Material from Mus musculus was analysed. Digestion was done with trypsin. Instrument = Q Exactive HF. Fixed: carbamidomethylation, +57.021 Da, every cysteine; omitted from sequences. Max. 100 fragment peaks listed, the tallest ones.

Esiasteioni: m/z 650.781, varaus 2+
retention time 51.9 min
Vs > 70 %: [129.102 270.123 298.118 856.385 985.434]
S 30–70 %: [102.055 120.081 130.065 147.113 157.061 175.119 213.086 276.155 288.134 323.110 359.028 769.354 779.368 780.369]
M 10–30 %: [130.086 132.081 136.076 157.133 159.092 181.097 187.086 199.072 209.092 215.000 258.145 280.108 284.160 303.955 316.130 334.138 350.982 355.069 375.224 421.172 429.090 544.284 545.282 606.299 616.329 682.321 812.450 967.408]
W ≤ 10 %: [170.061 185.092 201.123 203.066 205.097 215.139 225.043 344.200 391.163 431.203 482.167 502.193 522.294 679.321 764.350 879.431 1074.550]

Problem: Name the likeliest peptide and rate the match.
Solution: EWESSCFVEK
Assignment confidence: very strong
Runners-up: n/a

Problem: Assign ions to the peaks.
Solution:
y1+ 147.113
y2+ 276.155
y3+ 375.224
y4+ 522.294
y5+ 682.321
y6+ 769.354
y7+ 856.385
y8+ 985.434
b2+ 316.130
y1-H2O+ 129.102
y1-NH3+ 130.086
y2-H2O+ 258.145
y8-H2O+ 967.408
b2-H2O+ 298.118
a1+ 102.055
a2+ 288.134
int(SSCF) 482.167
imm(F) 120.081
imm(W) 159.092

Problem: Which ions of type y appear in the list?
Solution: y1, y2, y3, y4, y5, y6, y7 and y8.

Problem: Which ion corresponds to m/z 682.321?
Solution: mz=682.321; ion=y5+; description=the last 5 residues (CFVEK), charge 1+

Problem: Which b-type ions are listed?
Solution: b2.

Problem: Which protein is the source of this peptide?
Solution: Proteasome activator complex subunit 4 (Psme4, Q5SSW2), residues 1262 to 1271.